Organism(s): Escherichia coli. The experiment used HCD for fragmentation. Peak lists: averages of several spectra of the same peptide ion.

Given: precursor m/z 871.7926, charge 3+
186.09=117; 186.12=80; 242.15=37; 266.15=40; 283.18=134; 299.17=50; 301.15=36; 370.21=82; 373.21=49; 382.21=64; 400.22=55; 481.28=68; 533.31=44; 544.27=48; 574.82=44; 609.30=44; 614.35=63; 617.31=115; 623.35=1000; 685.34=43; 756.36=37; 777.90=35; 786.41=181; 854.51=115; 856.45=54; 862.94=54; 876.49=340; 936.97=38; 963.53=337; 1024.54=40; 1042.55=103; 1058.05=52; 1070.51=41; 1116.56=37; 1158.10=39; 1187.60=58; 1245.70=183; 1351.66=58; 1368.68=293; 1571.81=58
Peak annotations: 186.09 b(2), 299.17 b(3), 301.15 int. NSV, 382.21 b(4)-H2O, 400.22 b(4), 481.28 b(5)-H2O, 533.31 y(5), 777.90 y(14)-H2O^2, 876.49 y(8), 936.97 y(17)^2, 963.53 y(9), 1024.54 b(10)-NH3, 1058.05 y(19)^2, 1158.10 y(21)^2
Proposed sequence: ANITVNKNSVPNDPK(cm)SPFVTSGIR
Match probability: 0.90
Formula: C113H185N33O38
Matched intensity: 30%
Bond coverage: 8 of 23